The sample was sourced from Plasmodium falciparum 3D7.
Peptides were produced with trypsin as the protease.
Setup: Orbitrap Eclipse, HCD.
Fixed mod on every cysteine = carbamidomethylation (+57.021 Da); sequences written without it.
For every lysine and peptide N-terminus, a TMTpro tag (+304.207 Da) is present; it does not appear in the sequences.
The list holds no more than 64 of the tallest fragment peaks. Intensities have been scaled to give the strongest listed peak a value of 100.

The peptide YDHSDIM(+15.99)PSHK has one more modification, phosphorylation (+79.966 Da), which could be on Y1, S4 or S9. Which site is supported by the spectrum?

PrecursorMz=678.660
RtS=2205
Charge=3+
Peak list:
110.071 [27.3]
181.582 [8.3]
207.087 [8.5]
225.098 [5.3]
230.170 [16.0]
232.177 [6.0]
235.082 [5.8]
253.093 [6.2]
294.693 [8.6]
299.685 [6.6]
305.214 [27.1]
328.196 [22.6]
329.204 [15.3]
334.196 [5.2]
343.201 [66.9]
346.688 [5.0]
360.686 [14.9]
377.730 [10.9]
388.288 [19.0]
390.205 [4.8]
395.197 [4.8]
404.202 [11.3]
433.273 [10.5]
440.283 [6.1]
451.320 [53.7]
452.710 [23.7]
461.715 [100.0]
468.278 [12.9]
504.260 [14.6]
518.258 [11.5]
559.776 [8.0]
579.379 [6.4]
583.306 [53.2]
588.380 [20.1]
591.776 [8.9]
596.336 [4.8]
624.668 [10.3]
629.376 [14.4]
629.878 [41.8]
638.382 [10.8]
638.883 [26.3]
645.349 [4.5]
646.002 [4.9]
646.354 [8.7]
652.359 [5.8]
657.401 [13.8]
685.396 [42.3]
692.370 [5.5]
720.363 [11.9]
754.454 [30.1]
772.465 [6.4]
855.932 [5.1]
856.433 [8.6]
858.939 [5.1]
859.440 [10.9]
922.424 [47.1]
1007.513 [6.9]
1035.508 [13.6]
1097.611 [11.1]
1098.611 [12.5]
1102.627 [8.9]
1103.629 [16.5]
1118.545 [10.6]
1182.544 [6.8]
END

The site that agrees with b5 2+ at 461.715, b5 at 922.424 and b6 at 1035.508 is S9 and not S4. Ion evidence (b5 2+ at 461.715, b2 at 583.306 and b5 at 922.424) fits S9, not Y1. The site is S9, and the peptide is written YDHSDIM(+15.99)PS(+79.97)HK.

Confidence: 99%
Fragment matches: imm H = 110.071 | internal HS-H2O = 207.087 | internal HS = 225.098 | internal DH = 253.093 | y2 2+ = 294.693 | cleaved tag = 305.214 | y3-H3PO4 2+ = 329.204 | b3 2+ = 360.686 | y4-H3PO4 2+ = 377.730 | b4-H2O 2+ = 395.197 | b4 2+ = 404.202 | a1 = 440.283 | y1 = 451.320 | b5-H2O 2+ = 452.710 | b5 2+ = 461.715 | b1 = 468.278 | b6 2+ = 518.258 | b2 = 583.306 | y2 = 588.380 | b7 2+ = 591.776 | prec-H3PO4 3+ = 646.002 | y3-H3PO4 = 657.401 | a3 = 692.370 | b3 = 720.363 | y4-H3PO4 = 754.454 | b5 = 922.424 | a6 = 1007.513 | b6 = 1035.508 | b7-CH4SO = 1118.545 | b7 = 1182.544